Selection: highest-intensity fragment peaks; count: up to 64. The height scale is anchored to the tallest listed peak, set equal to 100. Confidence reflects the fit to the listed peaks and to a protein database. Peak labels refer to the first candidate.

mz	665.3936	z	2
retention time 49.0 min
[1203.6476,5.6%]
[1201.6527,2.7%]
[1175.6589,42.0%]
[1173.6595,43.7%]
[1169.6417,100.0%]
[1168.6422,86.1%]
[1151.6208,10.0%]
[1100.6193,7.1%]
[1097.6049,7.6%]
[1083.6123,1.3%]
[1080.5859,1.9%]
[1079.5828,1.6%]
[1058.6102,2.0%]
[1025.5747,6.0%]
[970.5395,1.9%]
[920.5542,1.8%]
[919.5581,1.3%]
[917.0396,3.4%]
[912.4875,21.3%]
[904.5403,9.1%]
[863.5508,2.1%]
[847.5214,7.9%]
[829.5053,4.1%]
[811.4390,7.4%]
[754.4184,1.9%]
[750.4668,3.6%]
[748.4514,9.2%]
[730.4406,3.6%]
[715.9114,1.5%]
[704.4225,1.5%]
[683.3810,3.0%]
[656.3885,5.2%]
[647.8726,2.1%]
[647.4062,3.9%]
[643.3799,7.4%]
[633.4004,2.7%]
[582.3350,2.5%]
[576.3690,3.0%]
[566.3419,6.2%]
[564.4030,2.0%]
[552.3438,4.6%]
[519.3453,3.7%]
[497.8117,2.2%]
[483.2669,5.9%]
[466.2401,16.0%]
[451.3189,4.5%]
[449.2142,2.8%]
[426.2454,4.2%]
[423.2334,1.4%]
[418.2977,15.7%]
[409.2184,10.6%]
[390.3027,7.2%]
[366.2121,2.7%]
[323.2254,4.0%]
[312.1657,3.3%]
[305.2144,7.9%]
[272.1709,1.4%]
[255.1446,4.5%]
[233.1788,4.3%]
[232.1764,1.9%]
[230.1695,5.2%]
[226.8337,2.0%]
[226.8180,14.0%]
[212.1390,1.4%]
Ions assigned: 272.1709 -> y2, 426.2454 -> y4, 483.2669 -> y5, 582.3350 -> y6, 683.3810 -> y7, 754.4184 -> y8, 811.4390 -> y9, 912.4875 -> y10, 418.2977 -> b1, 519.3453 -> b2, 576.3690 -> b3, 647.4062 -> b4, 748.4514 -> b5, 847.5214 -> b6, 904.5403 -> b7, 1058.6102 -> b9, 255.1446 -> y2-NH3, 312.1657 -> y3-NH3, 409.2184 -> y4-NH3, 466.2401 -> y5-NH3, 730.4406 -> b5-H2O, 829.5053 -> b6-H2O, 390.3027 -> a1, 656.3885 -> precursor-H2O++, 305.2144 -> whole tag
Peptide call: (+304.21)-LTGATVGPGPR 99%
Modified residues: a TMTpro tag on the N-terminus
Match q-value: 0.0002
Taxon: Bdellovibrio bacteriovorus
Neutral mass: 1328.773 Da

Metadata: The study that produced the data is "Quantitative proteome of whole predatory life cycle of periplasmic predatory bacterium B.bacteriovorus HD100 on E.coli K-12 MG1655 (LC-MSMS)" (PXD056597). The sample material stems from Bdellovibrio bacteriovorus HD100. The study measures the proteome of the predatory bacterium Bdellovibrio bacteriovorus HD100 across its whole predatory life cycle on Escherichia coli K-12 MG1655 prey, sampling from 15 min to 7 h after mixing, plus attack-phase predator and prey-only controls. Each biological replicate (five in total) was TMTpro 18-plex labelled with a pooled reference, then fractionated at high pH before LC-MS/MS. Conditions of this sample: strain: HD100 and K-12 MG1655; material: cell pellet; genotype: wild type; medium: Ca/HEPES buffer. Protease used: trypsin. Recorded on Orbitrap Fusion Lumos.